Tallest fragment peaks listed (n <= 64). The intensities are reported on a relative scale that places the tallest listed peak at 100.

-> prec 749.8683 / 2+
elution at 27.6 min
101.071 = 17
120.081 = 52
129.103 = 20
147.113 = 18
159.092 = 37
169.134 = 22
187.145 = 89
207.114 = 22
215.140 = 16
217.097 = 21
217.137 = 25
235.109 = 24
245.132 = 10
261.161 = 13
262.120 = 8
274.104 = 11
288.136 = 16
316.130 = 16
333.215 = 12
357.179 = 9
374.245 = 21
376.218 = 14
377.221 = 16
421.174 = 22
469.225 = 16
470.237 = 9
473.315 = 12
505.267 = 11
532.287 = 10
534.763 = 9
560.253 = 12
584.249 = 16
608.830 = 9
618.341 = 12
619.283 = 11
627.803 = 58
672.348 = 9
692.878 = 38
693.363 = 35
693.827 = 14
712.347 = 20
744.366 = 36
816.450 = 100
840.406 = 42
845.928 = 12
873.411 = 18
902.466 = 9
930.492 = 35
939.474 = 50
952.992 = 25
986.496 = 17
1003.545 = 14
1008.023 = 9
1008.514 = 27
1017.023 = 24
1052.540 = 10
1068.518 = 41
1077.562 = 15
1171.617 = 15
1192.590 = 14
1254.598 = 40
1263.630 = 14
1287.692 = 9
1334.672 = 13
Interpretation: LMWEVQKDMYR (0.99)
Formula: C67H103N17O18S2 | Precursor error: +7.5 ppm | Intensity explained: 30% | Measured neutral mass: 1497.722 Da | Order not shown by the fragments: L1-M2, M9-R11
Ions assigned: immonium Q = 101.071; immonium W = 159.092; a2 = 217.137; b2 = 245.132; int(EVQ) = 357.179; y3 = 469.225; y7 2+ = 470.237; y8 2+ = 534.763; b4 = 560.253; y4 = 584.249; y9-NH3 2+ = 619.283; y9 2+ = 627.803; y5 = 712.347; y6 = 840.406; y7 = 939.474; y8 = 1068.518; y9 = 1254.598
Apparently also in the isolation window: TIQTLNELYGKIEPDNDRK, charge 3, m/z 749.73; its peaks: y1 = 147.113; b2 = 215.140; y4 = 532.287; y6 = 744.366; y7 = 873.411; y8 = 986.496; y10 = 1171.617; y11 = 1334.672

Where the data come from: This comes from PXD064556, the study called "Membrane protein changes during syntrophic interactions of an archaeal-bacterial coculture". Species listed for the study: Nitratidesulfovibrio vulgaris str. Hildenborough and Methanococcus maripaludis S2. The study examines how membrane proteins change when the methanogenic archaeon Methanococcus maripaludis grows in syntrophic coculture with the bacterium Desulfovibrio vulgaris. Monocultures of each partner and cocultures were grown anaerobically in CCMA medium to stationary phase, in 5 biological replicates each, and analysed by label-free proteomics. The digestion used trypsin. How were the spectra acquired? On Orbitrap Exploris 480, using HCD.